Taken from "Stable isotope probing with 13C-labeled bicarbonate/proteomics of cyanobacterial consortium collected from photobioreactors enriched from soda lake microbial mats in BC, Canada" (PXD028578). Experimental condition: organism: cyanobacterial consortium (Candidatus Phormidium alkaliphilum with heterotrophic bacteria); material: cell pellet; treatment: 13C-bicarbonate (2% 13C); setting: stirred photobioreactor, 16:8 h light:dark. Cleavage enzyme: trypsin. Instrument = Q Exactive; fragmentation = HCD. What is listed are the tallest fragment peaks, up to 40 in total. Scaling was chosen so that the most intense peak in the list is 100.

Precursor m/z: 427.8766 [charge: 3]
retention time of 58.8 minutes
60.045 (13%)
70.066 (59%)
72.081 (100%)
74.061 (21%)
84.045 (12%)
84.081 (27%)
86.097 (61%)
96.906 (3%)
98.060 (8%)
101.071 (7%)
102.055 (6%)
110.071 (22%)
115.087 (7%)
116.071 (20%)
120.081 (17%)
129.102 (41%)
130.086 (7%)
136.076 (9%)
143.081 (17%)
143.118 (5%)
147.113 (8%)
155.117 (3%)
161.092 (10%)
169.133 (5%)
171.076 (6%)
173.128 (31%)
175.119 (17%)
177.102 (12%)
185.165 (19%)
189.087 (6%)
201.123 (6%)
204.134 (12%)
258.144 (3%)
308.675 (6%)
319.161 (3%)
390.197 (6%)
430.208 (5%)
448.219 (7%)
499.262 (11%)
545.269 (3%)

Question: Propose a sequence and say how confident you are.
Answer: GFKDPVTM[Oxidation]ADGK
Estimated confidence: 0.99
Other possibilities: none close

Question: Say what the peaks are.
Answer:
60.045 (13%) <unknown>
70.066 (59%) <imm(P)>
72.081 (100%) <imm(V)>
74.061 (21%) <y1^2+>
84.045 (12%) <unknown>
84.081 (27%) <imm(K-NH3)>
86.097 (61%) <unknown>
96.906 (3%) <unknown>
98.060 (8%) <unknown>
101.071 (7%) <unknown>
102.055 (6%) <unknown>
110.071 (22%) <unknown>
115.087 (7%) <unknown>
116.071 (20%) <unknown>
120.081 (17%) <imm(F)>
129.102 (41%) <y1-H2O>
130.086 (7%) <y1-NH3>
136.076 (9%) <unknown>
143.081 (17%) <unknown>
143.118 (5%) <unknown>
147.113 (8%) <y1>
155.117 (3%) <unknown>
161.092 (10%) <unknown>
169.133 (5%) <unknown>
171.076 (6%) <unknown>
173.128 (31%) <VT-CO internal>
175.119 (17%) <unknown>
177.102 (12%) <a2>
185.165 (19%) <unknown>
189.087 (6%) <unknown>
201.123 (6%) <VT internal>
204.134 (12%) <y2>
258.144 (3%) <unknown>
308.675 (6%) <unknown>
319.161 (3%) <y3>
390.197 (6%) <y4>
430.208 (5%) <b4-H2O>
448.219 (7%) <b4>
499.262 (11%) <unknown>
545.269 (3%) <b5>

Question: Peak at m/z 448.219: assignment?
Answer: The ion b4 gives the peak at m/z 448.219; it corresponds to the first 4 residues (GFKD), charge 1+.

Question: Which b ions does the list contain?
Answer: b4 and b5.

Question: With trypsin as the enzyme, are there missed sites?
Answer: 1, C-terminal to K3.